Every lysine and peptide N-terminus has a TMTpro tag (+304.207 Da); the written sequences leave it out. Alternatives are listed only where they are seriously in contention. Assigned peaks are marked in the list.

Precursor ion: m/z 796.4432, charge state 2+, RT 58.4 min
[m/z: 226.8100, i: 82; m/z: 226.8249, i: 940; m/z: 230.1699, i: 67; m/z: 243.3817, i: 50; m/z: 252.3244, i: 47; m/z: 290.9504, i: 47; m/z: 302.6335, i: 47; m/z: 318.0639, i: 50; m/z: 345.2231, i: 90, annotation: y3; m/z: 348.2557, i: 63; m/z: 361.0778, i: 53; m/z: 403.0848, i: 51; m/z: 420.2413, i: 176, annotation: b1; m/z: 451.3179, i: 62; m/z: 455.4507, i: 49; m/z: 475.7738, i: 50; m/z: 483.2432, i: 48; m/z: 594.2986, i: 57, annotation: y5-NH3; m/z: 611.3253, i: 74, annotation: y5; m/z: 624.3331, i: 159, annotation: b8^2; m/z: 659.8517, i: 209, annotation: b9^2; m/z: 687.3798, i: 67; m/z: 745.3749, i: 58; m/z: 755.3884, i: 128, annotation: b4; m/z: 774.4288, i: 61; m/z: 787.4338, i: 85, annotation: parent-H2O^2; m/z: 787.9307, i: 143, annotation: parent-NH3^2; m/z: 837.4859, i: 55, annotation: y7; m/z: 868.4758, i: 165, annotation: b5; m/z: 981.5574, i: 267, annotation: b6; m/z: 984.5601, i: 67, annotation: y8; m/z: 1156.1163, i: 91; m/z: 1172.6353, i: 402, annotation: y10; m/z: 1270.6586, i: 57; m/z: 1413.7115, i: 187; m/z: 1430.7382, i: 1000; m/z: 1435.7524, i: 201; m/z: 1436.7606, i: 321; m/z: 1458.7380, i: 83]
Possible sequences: {"DSTFIIHEAVR": "almost certain, 99%"}
Mods: only the fixed ones
Monoisotopic mass: 1590.8690 Da
Bond coverage: 7 of 10
Protein: Large ribosomal subunit protein uL13 (rplM, Q6MQH5)
Taxon: Bdellovibrio bacteriovorus

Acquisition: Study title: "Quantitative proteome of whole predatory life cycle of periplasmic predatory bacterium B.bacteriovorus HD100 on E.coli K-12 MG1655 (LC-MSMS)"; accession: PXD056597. Origin (species): Bdellovibrio bacteriovorus HD100. Sample conditions: strain: HD100 and K-12 MG1655; material: cell pellet; genotype: wild type; medium: Ca/HEPES buffer. Protein cleavage by trypsin. Mass spectrometer used: Orbitrap Fusion Lumos.